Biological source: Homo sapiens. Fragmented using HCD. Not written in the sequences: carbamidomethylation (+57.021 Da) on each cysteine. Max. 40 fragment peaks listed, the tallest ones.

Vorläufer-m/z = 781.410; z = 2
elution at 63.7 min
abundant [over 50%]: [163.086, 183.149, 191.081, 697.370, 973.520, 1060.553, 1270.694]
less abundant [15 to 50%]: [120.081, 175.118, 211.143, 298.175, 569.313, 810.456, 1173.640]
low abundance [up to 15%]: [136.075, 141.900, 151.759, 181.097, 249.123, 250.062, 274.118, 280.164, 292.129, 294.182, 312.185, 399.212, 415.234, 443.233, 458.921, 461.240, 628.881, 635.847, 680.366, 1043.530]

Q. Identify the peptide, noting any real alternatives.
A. [+43.0058]-FTPLSYIQGLSHR
ID confidence: 0.99
Other possibilities: nothing close

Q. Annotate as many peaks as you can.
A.
120.081	Imm-F
136.075	Imm-Y
163.086	a1
175.118	y1
183.149	internal-PL-CO
191.081	b1
211.143	internal-PL
274.118	b2-H2O
280.164	internal-PLS-H2O
292.129	b2
298.175	internal-PLS
399.212	y3
461.240	internal-PLSY
569.313	y5
635.847	y11++
697.370	y6
810.456	y7
973.520	y8
1043.530	y9-NH3
1060.553	y9
1173.640	y10
1270.694	y11